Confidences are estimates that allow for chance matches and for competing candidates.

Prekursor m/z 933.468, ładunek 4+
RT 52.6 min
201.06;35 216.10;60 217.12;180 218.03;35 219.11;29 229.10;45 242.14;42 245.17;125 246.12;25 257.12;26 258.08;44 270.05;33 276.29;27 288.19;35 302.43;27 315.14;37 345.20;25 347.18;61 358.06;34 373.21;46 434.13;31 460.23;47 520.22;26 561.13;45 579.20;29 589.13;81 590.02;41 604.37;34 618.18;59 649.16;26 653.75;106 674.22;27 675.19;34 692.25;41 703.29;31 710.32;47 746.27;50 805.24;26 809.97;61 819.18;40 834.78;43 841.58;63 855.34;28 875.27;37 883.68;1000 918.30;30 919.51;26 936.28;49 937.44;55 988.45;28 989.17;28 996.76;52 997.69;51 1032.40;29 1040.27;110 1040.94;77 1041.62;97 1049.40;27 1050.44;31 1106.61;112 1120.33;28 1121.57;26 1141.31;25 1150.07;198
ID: IMLGAYDTAIAGGAESMSQVPMMGHVTRPNLALAEK
Assignment confidence: good
Modifications: none; Monoisotopic mass: 3729.8351 Da; Share of listed intensity explained: 24%; Bonds covered: 10 of 35; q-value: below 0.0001; Protein's organism: Bacillus subtilis
Fragment ions:
a2: 217.12
b2: 245.17
y2-H2O: 258.08
y3: 347.18
b3: 358.06
y4: 460.23
b12++ or y16+++: 589.13
b14++: 653.75
y8: 855.34
b9: 936.28
y19++: 1040.27
b10: 1049.40
y32+++: 1106.61

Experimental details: Derived from Bacillus subtilis subsp. subtilis NCIB 3610 = ATCC 6051 = DSM 10. Digestion: trypsin. Method used for fragmentation: HCD. Expect fragment mass errors of up to 0.5 m/z.